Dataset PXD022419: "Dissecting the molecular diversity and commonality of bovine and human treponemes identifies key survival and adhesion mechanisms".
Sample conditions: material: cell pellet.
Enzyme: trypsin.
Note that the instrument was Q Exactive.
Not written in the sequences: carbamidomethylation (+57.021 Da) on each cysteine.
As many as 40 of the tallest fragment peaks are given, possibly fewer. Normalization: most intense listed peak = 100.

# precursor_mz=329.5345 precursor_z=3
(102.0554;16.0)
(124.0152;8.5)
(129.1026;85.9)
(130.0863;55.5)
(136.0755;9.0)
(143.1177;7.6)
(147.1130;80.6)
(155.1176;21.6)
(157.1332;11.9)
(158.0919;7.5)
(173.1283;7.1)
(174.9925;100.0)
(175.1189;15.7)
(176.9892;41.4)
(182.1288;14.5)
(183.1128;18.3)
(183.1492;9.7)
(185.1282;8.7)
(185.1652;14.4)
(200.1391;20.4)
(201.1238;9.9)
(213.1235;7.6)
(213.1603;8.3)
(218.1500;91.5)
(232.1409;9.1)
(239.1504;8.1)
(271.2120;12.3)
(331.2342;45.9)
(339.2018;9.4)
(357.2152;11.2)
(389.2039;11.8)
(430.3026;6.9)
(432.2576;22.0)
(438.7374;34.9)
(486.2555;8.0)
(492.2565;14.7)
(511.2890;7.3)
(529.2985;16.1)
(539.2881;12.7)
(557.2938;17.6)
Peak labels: 147.1130 (y1+ +K), 218.1500 (y2+ +A), 331.2342 (y3+ +I), 430.3026 (y4+ +V), 357.2152 (b3+ +KVE), 486.2555 (b4+ +E), 557.2938 (b5+ +A), 129.1026 (y1-H2O+), 130.0863 (y1-NH3+), 200.1391 (y2-H2O+), 201.1238 (y2-NH3+), 339.2018 (b3-H2O+), 539.2881 (b5-H2O+), 529.2985 (a5+), 102.0554 (imm. E)
Peptide call: KVEEAVIAK 0.99
Modifications: none; Elemental formula: C44H79N11O14; Share of listed intensity explained: 53%; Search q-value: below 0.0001; Observed mass: 985.582 Da; Order taken from the database: K1-E3